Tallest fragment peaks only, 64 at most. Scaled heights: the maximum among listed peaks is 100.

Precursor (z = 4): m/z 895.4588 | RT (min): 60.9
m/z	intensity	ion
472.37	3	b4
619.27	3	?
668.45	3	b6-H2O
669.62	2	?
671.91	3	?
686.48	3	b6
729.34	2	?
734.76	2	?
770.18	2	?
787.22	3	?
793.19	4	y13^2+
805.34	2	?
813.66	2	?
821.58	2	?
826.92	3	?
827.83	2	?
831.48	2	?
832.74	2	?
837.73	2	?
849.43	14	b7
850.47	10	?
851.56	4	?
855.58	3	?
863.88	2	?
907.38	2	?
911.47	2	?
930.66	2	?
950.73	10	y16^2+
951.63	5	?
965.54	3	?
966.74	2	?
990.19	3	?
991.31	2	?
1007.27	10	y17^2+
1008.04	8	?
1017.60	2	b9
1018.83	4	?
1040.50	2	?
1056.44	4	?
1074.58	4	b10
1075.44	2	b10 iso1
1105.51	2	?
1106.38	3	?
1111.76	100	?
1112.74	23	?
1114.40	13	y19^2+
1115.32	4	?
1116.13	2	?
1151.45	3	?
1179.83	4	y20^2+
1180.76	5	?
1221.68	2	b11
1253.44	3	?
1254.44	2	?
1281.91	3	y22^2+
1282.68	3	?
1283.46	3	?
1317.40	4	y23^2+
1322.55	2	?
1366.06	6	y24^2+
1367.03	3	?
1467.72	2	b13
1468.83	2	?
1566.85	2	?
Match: VRTDITYPAGFMDVISIDKTGENFRLIYDTK
Estimated confidence: 99%
PTMs: none
Monoisotopic mass: 3577.8127 Da
Matched intensity: 26%
Cleavages seen: 12 of 30
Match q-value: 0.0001
From protein: Small ribosomal subunit protein eS4, X isoform (RPS4X, P62701)
Residues: 76-106
Protein's organism: Homo sapiens
Order not fixed by the main ion series: V1-D4, I5-T6, S16-D18, K19-K31

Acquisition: The material is from Homo sapiens. Recorded for this sample: material: cancer cells. Digestion protease: trypsin. Which instrument and fragmentation? LTQ Orbitrap Velos and CID. Fragment m/z values are accurate only to about 0.5.